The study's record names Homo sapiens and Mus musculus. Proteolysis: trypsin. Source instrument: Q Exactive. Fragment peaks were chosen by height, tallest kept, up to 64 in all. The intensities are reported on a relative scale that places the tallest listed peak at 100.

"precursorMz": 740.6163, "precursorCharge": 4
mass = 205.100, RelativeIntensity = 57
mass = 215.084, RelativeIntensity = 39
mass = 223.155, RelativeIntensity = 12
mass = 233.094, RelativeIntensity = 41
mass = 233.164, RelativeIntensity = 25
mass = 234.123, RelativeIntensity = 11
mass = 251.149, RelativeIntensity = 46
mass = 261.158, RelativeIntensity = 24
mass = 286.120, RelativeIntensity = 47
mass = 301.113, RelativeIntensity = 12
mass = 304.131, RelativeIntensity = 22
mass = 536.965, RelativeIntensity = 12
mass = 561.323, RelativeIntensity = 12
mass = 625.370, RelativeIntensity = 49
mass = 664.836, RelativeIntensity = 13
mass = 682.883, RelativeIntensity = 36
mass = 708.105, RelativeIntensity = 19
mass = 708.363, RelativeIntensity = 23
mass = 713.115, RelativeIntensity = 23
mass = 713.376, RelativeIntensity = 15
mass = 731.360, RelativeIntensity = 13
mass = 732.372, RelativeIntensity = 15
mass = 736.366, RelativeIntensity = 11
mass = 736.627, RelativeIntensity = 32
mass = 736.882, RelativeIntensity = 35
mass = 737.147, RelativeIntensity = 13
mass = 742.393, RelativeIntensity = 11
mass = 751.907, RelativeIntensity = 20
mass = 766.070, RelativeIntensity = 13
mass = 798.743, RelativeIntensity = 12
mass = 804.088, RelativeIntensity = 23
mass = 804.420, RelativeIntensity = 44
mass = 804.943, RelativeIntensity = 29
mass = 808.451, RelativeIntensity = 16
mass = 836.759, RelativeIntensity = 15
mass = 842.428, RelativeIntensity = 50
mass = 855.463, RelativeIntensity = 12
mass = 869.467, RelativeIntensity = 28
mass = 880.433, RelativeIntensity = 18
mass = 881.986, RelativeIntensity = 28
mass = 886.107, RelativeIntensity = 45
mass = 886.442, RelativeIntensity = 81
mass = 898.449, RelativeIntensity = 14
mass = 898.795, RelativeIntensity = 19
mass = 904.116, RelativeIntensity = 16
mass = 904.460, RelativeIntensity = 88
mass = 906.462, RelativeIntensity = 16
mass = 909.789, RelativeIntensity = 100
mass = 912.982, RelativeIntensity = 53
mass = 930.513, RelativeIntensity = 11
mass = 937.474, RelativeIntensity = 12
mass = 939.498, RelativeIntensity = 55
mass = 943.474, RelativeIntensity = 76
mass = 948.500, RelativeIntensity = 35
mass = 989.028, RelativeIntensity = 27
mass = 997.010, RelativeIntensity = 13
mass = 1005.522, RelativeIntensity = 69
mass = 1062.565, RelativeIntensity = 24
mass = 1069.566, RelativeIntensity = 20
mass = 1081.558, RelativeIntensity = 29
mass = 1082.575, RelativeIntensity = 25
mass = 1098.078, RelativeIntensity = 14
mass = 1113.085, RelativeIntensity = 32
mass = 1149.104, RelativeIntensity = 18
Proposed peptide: MTAMDNASKNASEMIDKLTLTFNRTR
How sure: 99%
Lower-ranked matches: none
Modifications: none
Intensity explained: 65%
Matched peaks:
205.100 a2+
215.084 b2-H2O+
233.094 b2+
286.120 b3-H2O+
301.113 internal DNA
304.131 b3+
536.965 y13+++
561.323 y9++
625.370 y10++
664.836 y23++++
682.883 y11++
713.376 y18+++
742.393 y19+++
766.070 y20+++
804.088 y21+++
804.420 y21+++ iso1
804.943 y13++
842.428 y22+++
869.467 y14++
886.107 y23+++
886.442 y23+++ iso1
904.460 y15-NH3++
909.789 y24+++
912.982 y15++
939.498 y16-H2O++
943.474 y25+++
948.500 y16++
997.010 y17-NH3++
1005.522 y17++
1069.566 y18++
1113.085 y19++